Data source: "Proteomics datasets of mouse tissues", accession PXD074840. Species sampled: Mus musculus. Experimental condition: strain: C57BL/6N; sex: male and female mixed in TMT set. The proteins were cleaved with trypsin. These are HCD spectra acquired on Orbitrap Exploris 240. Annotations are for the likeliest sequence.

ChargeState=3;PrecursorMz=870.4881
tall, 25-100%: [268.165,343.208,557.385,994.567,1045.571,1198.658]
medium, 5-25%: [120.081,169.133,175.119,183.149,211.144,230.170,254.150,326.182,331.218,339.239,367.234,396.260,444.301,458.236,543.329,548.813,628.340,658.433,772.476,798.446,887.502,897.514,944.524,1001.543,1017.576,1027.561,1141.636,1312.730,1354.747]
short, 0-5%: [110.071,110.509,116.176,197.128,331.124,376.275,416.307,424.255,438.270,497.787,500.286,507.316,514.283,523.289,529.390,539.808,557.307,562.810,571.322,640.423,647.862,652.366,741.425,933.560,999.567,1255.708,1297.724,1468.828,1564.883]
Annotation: 175.119 [y1], 343.208 [y3], 458.236 [y4], 557.307 [y5], 628.340 [y6], 741.425 [y7], 798.446 [y8], 897.514 [y9], 994.567 [y10], 497.787 [y10++], 1141.636 [y11], 571.322 [y11++], 1198.658 [y12], 1297.724 [y13], 1354.747 [y14], 1564.883 [y16], 331.218 [b1], 444.301 [b2], 557.385 [b3], 658.433 [b4], 772.476 [b5], 887.502 [b6], 944.524 [b7], 1045.571 [b8], 1255.708 [b10], 1312.730 [b11], 1468.828 [b13], 326.182 [y3-NH3], 562.810 [y11-NH3++], 640.423 [b4-H2O], 1027.561 [b8-H2O], 416.307 [a2], 529.390 [a3], 1017.576 [a8], 169.133 [int(PV-CO)], 183.149 [int(PL-CO)], 197.128 [int(PV)], 211.144 [int(PL)], 254.150 [int(PVG)], 268.165 [int(PLG)], 331.124 [int(TND)], 367.234 [int(PLGV)], 424.255 [int(PLGVG)], 438.270 [int(PVGIA)], 120.081 [F immonium], 230.170 [intact tag]
First choice: [TMT6plex]-TLITNDGTPLGVGFPVGIAVDPAR [99%]
Modifications: a TMT 6/10/11-plex tag on the N-terminus | Calculated mass: 2608.4427 Da | Precursor mass error: -0.1 ppm | Explained intensity: 88% | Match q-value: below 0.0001 | From protein: Low-density lipoprotein receptor-related protein 2 (Lrp2, A2ARV4) | Protein's organism: Mus musculus | Observed mass: 2608.442 Da